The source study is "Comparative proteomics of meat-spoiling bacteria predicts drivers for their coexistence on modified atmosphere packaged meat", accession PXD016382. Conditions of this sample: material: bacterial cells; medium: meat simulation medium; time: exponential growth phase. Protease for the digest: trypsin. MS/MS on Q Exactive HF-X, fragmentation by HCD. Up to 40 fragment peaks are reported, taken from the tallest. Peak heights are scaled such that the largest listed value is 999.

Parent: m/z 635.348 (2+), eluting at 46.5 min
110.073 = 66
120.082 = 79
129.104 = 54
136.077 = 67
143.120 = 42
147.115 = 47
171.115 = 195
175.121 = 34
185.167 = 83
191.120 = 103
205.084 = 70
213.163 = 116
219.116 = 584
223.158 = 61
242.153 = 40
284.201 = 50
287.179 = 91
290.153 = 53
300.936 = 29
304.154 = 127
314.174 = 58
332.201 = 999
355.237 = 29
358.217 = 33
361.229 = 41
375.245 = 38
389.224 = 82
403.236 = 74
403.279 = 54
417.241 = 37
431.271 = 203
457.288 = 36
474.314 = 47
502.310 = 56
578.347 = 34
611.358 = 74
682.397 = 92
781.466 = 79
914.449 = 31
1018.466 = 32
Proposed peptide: NSSSLVAPEPLR, probability 0.90
Calculated monoisotopic mass: 1268.6725 Da
Cleavages seen: 4 of 11
Taxon: Leuconostoc gelidum
Neutral mass: 1268.681 Da
Stretches of unproven order: N1-L5, P8-L11
Explained peaks:
- 682.40: y6
- 781.47: y7
- 611.36: y5
- 175.12: y1